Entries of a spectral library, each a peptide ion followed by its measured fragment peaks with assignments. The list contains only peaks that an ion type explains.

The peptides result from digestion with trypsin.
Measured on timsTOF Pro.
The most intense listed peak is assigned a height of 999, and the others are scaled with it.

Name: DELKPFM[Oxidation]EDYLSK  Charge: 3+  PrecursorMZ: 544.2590
    217.0797 [243] [a2]
    234.1425 [316] [y2]
    347.2275 [295] [y3]
    392.1097 [265] [M[Oxidation]ED internal]
    392.1612 [467] [PFM[Oxidation] internal]
    408.1364 [234] [EDY internal]
    510.2895 [641] [y4]
    521.2048 [425] [PFM[Oxidation]E internal]
    541.2620 [343] [y9-CH4SO^2]
    573.2603 [441] [y9^2]
    583.3074 [219] [b5]
    625.3190 [538] [y5]
    636.2311 [999] [PFM[Oxidation]ED internal]
    730.3748 [272] [b6]
    736.3507 [332] [y6-H2O]
    754.3596 [778] [y6]
    799.2953 [377] [PFM[Oxidation]EDY internal]
    837.3969 [601] [y7-CH4SO]
    901.3974 [370] [y7]
    984.4627 [808] [y8-CH4SO]
    1048.4612 [483] [y8]
    1081.5154 [863] [y9-CH4SO]
    1145.5159 [893] [y9]
    1273.6128 [316] [y10]
Confidence: almost certain, 99%

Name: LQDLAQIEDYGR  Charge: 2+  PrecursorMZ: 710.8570
    357.1775 [109] [b3]
    428.2156 [97] [QDLA internal]
    442.2635 [82] [a4]
    453.2341 [32] [b4-NH3]
    470.2603 [61] [b4]
    510.2293 [51] [y4]
    513.3009 [77] [a5]
    541.2961 [148] [b5]
    639.2733 [327] [y5]
    645.3103 [32] [y11-H2O^2]
    652.3328 [65] [b6-NH3]
    669.3559 [123] [b6]
    701.8561 [64] [parent-H2O^2]
    752.3558 [382] [y6]
    782.4323 [29] [b7]
    863.3953 [50] [y7-NH3]
    880.4170 [374] [y7]
    911.4877 [19] [b8]
    951.4551 [579] [y8]
    1026.5070 [21] [b9]
    1064.5332 [218] [y9]
    1179.5645 [613] [y10]
    1289.6127 [92] [y11-H2O]
    1290.5944 [48] [y11-NH3]
    1307.6173 [122] [y11]
    1420.7078 [999] [parent]
Confidence: almost certain, 99%

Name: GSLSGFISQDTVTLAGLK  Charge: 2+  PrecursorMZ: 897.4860
    292.1289 [130] [SGF internal]
    388.2520 [81] [y4]
    501.3387 [75] [y5]
    521.2672 [103] [a6]
    531.2509 [400] [b6-H2O]
    549.2662 [419] [b6]
    602.3827 [208] [y6]
    634.3517 [141] [a7]
    644.3372 [195] [b7-H2O]
    662.3470 [228] [b7]
    725.3947 [78] [y14^2]
    802.4973 [110] [y8]
    888.4732 [93] [parent-H2O^2]
    917.5298 [268] [y9]
    1045.5841 [179] [y10]
    1132.6138 [999] [y11]
    1245.6979 [145] [y12]
    1649.9095 [221] [y16]
    1793.9541 [752] [parent]
Confidence: almost certain, 99%